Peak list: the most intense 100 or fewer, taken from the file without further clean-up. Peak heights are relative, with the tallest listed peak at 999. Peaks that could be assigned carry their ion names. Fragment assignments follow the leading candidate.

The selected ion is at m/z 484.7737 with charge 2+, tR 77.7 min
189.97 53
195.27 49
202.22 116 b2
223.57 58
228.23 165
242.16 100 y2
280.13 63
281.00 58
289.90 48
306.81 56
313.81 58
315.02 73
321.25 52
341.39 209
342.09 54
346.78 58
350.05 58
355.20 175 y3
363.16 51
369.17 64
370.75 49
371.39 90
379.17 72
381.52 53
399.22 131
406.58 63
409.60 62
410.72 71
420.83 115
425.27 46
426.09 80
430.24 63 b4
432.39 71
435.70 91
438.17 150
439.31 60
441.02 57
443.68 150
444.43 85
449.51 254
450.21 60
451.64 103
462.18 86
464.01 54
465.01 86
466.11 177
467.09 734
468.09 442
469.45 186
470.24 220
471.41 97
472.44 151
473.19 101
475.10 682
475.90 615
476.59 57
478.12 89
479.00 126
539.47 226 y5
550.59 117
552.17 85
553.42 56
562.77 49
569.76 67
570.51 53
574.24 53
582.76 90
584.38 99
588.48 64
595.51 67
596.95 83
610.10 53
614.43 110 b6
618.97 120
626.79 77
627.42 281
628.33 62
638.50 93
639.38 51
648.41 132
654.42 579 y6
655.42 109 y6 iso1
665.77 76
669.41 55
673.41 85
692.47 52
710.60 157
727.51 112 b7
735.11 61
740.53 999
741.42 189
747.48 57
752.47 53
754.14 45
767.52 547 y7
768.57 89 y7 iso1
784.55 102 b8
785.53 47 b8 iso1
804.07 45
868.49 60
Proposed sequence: SNIDALLGR[Label:13C(6)15N(4)]
ID confidence: confident
PTMs: a heavy SILAC label on R9 | Chemical formula: C34[13C]6H71N9[15N]4O14 | Error: +0.2 ppm | Explained intensity: 18% | Cleavages seen: 6 of 8 | From protein: RNA-binding protein Raly (Raly, Q64012) | Species: Mus musculus | Order taken from the database: S1-N2, A5-L6

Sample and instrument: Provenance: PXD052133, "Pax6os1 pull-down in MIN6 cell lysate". This one is from Mus musculus. Digestion protease: trypsin. Measured on Orbitrap Fusion (CID). The fragment scans are low resolution (about ±0.5 m/z).